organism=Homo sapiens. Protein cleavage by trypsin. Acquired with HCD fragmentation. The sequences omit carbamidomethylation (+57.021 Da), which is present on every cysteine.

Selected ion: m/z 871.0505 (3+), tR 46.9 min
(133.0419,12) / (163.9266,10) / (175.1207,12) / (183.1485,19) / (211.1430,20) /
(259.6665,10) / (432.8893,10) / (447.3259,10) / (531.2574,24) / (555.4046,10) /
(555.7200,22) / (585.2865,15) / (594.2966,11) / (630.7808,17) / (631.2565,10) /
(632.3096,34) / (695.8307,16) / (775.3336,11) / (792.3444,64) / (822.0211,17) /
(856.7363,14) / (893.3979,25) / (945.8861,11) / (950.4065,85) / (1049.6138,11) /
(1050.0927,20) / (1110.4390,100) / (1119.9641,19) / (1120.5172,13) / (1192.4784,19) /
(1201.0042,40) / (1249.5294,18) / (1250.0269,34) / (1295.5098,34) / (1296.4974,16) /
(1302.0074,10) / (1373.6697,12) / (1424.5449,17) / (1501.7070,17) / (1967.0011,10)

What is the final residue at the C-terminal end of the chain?
That is arginine (R).

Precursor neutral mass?
From (m/z − 1.00728) × 3 we get 2610.130 Da.

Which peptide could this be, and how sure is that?
* LPYSLFHNNTEGQCGTCTNNQR (99%)

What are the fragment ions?
133.04 -> imm C(cam) | 175.12 -> y1+ | 183.15 -> a2+ | 211.14 -> b2+ | 531.26 -> y4+ | 555.72 -> y9++ | 585.29 -> b10-H2O++ | 594.30 -> b10++ | 632.31 -> y5+ | 792.34 -> y6+ | 893.40 -> y7+ | 945.89 -> y16++ | 950.41 -> y8+ | 1110.44 -> y9+ | 1192.48 -> y20-NH3++ | 1201.00 -> y20++ | 1249.53 -> y21++ | 1250.03 -> y21++ isotope | 1295.51 -> y11+ | 1373.67 -> b12+ | 1424.54 -> y12+ | 1501.71 -> b13+

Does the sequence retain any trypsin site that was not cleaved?
None were missed.